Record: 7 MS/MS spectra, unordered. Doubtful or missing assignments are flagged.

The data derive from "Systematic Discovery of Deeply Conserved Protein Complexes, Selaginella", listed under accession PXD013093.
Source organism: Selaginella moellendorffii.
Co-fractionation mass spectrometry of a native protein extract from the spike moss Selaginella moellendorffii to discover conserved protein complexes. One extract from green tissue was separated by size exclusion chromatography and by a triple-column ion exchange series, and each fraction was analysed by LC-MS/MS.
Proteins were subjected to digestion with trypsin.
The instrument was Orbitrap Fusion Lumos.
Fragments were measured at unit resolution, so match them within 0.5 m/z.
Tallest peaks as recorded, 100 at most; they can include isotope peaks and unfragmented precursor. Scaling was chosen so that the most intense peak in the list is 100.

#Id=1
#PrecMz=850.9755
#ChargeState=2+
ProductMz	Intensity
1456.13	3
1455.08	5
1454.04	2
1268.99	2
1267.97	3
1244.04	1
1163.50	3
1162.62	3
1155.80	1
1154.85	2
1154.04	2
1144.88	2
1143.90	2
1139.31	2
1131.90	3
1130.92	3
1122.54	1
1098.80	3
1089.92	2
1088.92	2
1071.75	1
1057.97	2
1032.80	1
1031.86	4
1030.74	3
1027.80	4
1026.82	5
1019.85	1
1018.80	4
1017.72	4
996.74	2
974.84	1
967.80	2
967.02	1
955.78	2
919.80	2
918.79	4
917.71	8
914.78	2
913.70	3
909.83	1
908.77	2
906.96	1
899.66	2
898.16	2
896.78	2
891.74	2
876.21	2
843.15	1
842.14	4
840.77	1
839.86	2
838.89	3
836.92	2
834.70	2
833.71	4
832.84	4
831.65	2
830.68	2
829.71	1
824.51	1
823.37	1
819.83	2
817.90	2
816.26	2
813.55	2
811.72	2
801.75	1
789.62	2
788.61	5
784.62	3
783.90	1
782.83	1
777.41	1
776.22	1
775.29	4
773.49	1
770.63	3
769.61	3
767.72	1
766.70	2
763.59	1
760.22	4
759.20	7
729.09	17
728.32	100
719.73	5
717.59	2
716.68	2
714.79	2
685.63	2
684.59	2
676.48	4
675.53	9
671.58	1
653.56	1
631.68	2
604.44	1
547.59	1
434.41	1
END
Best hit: unknown

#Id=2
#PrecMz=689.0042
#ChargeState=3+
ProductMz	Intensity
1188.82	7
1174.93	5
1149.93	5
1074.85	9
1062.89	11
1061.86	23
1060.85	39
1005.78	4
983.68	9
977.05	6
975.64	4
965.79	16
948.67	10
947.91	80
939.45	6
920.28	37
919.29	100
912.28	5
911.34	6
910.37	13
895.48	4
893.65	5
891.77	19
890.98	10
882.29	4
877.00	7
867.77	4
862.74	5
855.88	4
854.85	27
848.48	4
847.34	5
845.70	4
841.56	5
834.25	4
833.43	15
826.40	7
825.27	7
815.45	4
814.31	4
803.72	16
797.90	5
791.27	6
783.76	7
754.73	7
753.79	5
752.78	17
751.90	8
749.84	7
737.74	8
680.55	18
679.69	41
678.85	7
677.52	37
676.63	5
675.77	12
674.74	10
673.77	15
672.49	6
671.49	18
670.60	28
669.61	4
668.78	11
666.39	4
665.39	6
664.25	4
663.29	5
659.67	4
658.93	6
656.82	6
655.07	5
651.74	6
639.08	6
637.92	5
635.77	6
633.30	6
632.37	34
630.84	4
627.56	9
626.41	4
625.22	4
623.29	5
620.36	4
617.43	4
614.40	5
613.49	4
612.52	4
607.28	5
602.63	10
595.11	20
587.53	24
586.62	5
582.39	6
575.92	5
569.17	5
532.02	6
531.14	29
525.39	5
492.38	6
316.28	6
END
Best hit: unidentified

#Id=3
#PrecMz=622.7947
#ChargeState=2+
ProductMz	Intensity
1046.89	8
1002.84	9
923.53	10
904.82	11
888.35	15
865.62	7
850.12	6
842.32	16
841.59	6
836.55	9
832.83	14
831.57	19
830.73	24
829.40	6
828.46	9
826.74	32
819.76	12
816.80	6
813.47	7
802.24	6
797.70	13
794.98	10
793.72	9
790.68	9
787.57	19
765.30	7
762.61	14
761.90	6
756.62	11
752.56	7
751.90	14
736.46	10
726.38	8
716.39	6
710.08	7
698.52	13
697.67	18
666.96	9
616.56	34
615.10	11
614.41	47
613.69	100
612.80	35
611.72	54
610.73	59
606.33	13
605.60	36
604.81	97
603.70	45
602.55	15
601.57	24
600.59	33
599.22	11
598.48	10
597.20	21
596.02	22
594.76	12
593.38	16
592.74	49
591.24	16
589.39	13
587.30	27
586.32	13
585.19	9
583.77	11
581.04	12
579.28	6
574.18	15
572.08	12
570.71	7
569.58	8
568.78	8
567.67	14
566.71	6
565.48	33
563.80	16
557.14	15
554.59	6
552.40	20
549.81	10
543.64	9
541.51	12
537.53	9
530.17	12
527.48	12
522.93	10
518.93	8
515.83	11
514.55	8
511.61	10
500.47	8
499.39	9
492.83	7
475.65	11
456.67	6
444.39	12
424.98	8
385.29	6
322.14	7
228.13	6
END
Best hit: no reliable match

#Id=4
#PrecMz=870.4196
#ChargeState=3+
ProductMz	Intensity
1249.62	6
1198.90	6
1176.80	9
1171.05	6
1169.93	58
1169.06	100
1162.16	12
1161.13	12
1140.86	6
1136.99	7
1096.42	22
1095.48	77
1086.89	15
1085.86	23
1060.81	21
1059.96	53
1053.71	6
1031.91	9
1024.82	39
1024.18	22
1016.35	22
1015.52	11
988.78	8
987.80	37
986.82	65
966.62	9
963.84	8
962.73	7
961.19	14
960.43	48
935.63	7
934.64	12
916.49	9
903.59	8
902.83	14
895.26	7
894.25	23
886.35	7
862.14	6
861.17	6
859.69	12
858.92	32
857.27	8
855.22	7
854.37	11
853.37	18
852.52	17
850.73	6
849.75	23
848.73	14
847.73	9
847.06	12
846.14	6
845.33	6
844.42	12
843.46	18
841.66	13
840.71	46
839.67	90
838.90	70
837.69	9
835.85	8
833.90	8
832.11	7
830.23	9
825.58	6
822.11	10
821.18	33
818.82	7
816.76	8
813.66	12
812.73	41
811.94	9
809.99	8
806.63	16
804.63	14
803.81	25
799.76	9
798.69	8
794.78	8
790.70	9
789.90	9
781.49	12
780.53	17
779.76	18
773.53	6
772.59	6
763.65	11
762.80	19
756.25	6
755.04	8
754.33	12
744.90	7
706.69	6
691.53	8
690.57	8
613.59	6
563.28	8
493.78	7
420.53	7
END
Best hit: unidentified

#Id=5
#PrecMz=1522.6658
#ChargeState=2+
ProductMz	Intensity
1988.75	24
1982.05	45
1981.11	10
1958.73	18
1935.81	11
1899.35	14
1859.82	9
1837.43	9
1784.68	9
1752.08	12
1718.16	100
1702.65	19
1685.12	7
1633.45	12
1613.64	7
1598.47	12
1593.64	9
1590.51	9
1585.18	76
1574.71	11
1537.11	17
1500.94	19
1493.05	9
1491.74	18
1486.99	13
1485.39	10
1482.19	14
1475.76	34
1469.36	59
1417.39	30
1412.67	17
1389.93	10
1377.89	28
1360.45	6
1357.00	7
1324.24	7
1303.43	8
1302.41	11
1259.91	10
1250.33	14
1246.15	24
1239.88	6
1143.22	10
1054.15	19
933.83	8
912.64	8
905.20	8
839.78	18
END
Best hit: no confident match

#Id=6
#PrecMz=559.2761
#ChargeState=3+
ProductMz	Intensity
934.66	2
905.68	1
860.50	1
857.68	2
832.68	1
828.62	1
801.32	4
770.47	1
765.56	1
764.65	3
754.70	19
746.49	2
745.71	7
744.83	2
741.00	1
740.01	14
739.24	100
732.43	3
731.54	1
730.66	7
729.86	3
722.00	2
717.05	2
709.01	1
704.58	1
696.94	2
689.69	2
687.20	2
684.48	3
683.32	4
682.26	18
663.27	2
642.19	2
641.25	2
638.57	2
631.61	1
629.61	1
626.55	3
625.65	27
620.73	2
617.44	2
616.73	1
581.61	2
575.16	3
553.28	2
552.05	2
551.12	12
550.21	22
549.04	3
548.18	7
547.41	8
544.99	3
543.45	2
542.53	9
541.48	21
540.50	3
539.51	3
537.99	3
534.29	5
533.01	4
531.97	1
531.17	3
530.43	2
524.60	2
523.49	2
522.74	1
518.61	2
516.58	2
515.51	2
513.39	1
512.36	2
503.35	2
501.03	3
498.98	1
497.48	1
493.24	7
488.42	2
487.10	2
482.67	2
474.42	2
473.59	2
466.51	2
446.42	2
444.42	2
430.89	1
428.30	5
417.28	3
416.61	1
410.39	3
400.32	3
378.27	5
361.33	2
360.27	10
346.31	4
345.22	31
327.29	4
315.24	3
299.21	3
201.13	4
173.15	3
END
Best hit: unidentified

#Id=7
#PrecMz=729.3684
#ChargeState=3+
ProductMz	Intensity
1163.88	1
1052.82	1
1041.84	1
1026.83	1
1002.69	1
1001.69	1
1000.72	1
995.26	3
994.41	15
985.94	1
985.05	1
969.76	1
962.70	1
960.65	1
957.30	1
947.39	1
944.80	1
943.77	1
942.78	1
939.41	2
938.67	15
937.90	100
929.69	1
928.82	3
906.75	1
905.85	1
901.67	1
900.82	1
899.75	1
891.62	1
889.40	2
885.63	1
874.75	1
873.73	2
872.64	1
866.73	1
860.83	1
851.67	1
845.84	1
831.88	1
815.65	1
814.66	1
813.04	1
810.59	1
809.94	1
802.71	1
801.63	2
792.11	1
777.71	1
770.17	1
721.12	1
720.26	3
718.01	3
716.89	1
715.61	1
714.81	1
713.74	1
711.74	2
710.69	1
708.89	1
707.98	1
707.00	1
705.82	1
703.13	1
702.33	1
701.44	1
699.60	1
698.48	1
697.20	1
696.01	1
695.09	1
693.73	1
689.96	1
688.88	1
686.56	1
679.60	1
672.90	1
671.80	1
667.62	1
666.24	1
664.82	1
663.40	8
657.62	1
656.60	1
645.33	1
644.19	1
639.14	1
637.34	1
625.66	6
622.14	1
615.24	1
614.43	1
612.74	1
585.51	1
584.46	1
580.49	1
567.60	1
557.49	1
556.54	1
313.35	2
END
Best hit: no peptide assigned